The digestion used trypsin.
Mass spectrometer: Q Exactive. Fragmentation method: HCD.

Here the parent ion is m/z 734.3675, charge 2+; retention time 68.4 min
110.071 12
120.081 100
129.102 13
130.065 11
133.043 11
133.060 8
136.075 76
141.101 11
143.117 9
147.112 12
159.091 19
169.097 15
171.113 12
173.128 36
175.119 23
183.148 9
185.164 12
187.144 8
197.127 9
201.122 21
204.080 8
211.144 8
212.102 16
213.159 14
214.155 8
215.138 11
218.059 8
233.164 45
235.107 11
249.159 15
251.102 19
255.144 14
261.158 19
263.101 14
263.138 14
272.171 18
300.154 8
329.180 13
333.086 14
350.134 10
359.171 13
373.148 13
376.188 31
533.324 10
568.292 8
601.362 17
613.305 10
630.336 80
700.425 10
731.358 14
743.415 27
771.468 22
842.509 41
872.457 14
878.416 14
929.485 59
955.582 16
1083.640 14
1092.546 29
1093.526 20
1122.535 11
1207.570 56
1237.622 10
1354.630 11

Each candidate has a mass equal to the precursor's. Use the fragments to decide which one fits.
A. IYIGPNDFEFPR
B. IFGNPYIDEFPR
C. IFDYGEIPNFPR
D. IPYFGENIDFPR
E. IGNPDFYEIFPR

C: IFDYGEIPNFPR. The counts of b and y ions that match are 3 for A, 5 for B, 11 for C, 4 for D and 4 for E.

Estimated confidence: 99%
Fragment ions:
120.08 F immonium
630.34 y5
136.08 Y immonium
929.49 y8
1207.57 y10
233.16 a2
376.19 b3
1092.55 y9
743.42 y6
175.12 y1
261.16 b2
272.17 y2
212.10 PN internal
255.14 y2-NH3
872.46 y7
263.10 FD internal
359.17 PNF internal
235.11 FD-CO internal
1354.63 y11
350.13 YGE internal
613.31 y5-NH3
183.15 IP-CO internal
211.14 IP internal
300.15 GEI internal